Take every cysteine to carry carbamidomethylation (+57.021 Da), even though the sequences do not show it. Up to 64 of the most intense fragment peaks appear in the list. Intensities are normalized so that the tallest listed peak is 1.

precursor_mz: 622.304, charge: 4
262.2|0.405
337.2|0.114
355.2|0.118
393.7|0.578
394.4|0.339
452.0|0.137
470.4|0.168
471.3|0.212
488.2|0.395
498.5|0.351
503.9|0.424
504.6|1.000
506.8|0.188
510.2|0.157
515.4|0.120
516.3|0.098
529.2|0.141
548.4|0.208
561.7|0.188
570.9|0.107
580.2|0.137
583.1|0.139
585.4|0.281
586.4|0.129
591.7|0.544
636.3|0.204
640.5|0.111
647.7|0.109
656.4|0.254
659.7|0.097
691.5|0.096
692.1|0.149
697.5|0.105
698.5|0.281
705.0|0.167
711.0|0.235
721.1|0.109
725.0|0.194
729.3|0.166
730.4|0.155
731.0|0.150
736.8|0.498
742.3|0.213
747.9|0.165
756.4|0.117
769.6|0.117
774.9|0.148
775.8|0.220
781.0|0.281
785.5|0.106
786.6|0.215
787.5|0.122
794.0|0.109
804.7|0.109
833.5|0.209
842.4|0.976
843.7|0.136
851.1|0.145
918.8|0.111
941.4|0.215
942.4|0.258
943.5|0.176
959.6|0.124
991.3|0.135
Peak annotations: [(262.2, "y2"), (393.7, "y7^2"), (488.2, "y4"), (580.2, "y10^2"), (591.7, "y15^3"), (636.3, "y11^2"), (697.5, "b6-H2O"), (729.3, "y6 or b12^2"), (786.6, "y7 or y20^3"), (851.1, "b14^2"), (941.4, "b8-H2O"), (942.4, "b8-NH3"), (943.5, "b8-NH3 iso1")]
Possible peptides:
* EVEKNDEDQKIEQDGIKPEDK (secure)
Elemental formula: C103H168N28O43
Theoretical neutral mass: 2485.1820 Da
Bond coverage: 6 of 20
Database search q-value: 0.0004
Organism: Bos taurus
Order not shown by the fragments: E1-D6, E7-K10, E12-D14, G15-K17, P18-E19, D20-K21

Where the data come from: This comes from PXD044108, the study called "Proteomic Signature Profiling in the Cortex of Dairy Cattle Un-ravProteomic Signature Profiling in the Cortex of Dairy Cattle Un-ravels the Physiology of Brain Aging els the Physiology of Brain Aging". The biological source of the sample is Bos taurus. Conditions of this sample: material: brain cortex; health: healthy; treatment: aged (16-24 years). Cleavage enzyme: trypsin. Mass spectrometer LTQ Orbitrap, fragmentation CID. MS2 resolution: low (0.5 m/z tolerance).